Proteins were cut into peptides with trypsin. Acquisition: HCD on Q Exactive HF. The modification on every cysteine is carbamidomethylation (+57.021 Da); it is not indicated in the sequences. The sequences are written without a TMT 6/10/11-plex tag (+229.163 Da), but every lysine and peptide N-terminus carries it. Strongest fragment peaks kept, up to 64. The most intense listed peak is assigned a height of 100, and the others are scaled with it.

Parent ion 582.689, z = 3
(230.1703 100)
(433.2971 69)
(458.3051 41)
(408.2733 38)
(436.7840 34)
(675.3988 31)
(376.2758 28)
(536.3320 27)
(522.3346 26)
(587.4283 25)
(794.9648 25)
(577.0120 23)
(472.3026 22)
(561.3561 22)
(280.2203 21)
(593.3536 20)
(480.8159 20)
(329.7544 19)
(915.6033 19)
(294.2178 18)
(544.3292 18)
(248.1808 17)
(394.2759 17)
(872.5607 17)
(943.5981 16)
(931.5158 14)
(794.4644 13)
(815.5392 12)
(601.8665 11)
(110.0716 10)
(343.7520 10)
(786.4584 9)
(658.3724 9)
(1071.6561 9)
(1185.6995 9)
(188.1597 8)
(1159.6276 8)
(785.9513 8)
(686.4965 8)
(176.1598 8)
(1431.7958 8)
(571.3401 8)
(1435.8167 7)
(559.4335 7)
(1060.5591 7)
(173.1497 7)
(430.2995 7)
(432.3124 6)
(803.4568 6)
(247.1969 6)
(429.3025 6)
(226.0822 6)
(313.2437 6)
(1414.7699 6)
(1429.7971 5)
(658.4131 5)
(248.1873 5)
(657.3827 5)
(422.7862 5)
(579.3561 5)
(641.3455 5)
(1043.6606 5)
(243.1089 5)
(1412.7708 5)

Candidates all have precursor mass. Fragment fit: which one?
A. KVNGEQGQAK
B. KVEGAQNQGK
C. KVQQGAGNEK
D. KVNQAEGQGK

The answer is B. The b and y ions that match come to 7 for A, 23 for B, 7 for C and 12 for D.

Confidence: 0.99
Peak identities: 376.2758 = y1 | 433.2971 = y2 | 561.3561 = y3 | 675.3988 = y4 | 803.4568 = y5 | 931.5158 = y7 | 1060.5591 = y8 | 1159.6276 = y9 | 587.4283 = b1 | 294.2178 = b1^2+ | 686.4965 = b2 | 343.7520 = b2^2+ | 815.5392 = b3 | 408.2733 = b3^2+ | 872.5607 = b4 | 436.7840 = b4^2+ | 943.5981 = b5 | 472.3026 = b5^2+ | 1071.6561 = b6 | 536.3320 = b6^2+ | 1185.6995 = b7 | 593.3536 = b7^2+ | 657.3827 = b8^2+ | 544.3292 = y3-NH3 | 658.3724 = y4-NH3 | 559.4335 = a1 | 915.6033 = a5 | 1043.6606 = a6 | 577.0120 = prec-NH3^3+ | 243.1089 = int(QN) | 230.1703 = cleaved tag